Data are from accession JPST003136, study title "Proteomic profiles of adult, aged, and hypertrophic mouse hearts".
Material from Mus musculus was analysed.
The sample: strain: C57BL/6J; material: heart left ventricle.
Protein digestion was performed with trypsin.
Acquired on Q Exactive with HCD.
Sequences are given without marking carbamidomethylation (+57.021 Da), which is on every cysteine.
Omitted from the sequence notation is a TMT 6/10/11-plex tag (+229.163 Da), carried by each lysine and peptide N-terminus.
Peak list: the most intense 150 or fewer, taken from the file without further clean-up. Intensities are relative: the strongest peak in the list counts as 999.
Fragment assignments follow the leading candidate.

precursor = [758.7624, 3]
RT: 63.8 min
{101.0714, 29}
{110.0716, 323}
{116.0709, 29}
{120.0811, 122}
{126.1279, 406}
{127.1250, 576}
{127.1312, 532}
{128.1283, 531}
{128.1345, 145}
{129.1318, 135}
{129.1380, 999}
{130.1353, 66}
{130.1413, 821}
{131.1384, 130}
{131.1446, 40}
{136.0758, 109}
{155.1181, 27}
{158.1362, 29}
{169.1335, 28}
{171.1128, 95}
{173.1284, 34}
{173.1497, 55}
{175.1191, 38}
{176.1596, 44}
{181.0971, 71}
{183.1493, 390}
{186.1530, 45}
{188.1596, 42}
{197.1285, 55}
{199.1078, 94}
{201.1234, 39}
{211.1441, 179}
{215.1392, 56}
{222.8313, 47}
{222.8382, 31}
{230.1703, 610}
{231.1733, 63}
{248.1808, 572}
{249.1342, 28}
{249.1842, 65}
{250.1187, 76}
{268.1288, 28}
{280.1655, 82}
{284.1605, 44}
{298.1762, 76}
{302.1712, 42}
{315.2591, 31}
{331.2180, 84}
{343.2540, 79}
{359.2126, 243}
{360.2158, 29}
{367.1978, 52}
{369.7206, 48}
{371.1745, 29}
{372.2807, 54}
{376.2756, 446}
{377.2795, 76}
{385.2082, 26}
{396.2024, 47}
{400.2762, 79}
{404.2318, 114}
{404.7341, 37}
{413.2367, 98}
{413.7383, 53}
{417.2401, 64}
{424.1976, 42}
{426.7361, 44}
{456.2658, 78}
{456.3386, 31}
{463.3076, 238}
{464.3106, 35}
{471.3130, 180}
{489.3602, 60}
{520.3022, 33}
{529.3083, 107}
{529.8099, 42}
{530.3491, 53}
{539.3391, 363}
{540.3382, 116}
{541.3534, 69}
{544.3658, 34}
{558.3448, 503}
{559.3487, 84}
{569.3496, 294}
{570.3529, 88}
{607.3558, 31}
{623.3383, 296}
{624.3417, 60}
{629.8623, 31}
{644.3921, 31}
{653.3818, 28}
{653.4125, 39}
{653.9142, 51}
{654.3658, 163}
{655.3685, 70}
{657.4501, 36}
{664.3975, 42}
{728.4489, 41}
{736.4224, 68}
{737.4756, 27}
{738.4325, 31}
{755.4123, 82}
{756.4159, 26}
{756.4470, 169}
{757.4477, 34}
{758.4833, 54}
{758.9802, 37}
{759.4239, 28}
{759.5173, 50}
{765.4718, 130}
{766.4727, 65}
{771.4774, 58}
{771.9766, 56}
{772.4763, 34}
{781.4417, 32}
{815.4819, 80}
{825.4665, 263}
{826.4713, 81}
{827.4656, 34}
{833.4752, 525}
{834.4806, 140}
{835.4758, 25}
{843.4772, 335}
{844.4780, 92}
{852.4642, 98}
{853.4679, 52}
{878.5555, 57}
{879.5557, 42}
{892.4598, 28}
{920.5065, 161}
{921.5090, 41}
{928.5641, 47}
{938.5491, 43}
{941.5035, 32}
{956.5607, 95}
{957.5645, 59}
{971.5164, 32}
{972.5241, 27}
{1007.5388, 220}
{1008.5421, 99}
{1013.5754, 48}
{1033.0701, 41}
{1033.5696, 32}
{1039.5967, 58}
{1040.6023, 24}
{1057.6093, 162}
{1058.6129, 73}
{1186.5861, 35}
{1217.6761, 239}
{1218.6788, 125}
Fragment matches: 126.1279: tag reporter | 127.1250: tag reporter | 127.1312: tag reporter | 128.1283: tag reporter | 128.1345: tag reporter | 129.1318: tag reporter | 129.1380: tag reporter | 130.1353: tag reporter | 130.1413: tag reporter | 131.1384: tag reporter | 131.1446: tag reporter | 230.1703: whole tag | 231.1733: whole tag isotope | 280.1655: internal PIS-H2O | 284.1605: internal TSI-H2O | 298.1762: internal PIS | 302.1712: internal TSI | 371.1745: internal PLC | 372.2807: a2 | 376.2756: y1 | 377.2795: y1 isotope | 385.2082: internal PISS | 400.2762: b2 | 417.2401: y5++ | 463.3076: y2 | 464.3106: y2 isotope | 471.3130: b3 | 530.3491: a4 | 558.3448: b4 | 559.3487: b4 isotope | 623.3383: y3 | 624.3417: y3 isotope | 728.4489: a6 | 736.4224: y4 | 738.4325: b6-H2O | 756.4470: b6 | 757.4477: b6 isotope | 815.4819: a7 | 825.4665: b7-H2O | 826.4713: b7-H2O isotope | 833.4752: y5 | 834.4806: y5 isotope | 843.4772: b7 | 844.4780: b7 isotope | 920.5065: y6 | 921.5090: y6 isotope | 928.5641: a8 | 938.5491: b8-H2O | 956.5607: b8 | 957.5645: b8 isotope | 1007.5388: y7 | 1008.5421: y7 isotope | 1039.5967: b9-H2O | 1040.6023: b9-H2O isotope | 1057.6093: b9 | 1058.6129: b9 isotope | 1217.6761: y9 | 1218.6788: y9 isotope
ID: GLASPTSITPISSPLCSK (prob. 98%)
Mods: only the fixed ones
Monoisotopic mass: 2273.2707 Da
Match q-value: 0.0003
Source protein: Supervillin (Svil, Q8K4L3)
Observed mass: 2273.265 Da
Residues the ladder does not order: G1-L2, P5-T6, P10-I11